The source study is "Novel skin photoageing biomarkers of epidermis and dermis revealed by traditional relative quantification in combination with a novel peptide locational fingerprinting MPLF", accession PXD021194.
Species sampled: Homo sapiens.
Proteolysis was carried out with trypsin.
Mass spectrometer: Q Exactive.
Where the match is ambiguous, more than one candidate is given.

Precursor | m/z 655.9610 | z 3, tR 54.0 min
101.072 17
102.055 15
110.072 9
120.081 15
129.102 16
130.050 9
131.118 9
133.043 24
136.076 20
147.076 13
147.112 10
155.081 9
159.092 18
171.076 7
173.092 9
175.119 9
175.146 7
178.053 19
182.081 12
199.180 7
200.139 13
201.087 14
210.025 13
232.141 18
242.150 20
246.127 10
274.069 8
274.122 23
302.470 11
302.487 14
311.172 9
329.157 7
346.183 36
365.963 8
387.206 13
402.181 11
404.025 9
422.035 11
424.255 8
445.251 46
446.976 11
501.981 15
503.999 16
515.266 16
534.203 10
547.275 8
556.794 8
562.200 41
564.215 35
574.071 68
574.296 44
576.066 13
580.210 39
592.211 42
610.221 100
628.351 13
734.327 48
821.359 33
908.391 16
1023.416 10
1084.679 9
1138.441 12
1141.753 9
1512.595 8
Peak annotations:
175.119	y1 +R
232.141	y2 +G
346.183	y3 +N
445.251	y4 +V
574.296	y5 +E
734.327	y6 +C[+57.0215]
821.359	y7 +S
908.391	y8 +S
1023.416	y9 +D
1138.441	y10 +D
242.150	b3 +GAL
402.181	b4 +C[+57.0215]
515.266	b5 +L
628.351	b6 +L
329.157	y3-NH3
101.072	a2
387.206	internal-LC[+57.0215]L
102.055	imm(E)
133.043	imm(C(cam))
Sequences that fit: {"GALC[+57.0215]LLAEDDSSC[+57.0215]EVNGR": 0.99}
Modifications: carbamidomethylation on C4 and carbamidomethylation on C13; Chemical formula: C77H128N24O32S2; Calculated monoisotopic mass: 1964.8568 Da; Precursor error: +2.2 ppm; Share of listed intensity explained: 34%; Organism: Homo sapiens; Order not fixed by the main ion series: G1-L3, A7-E8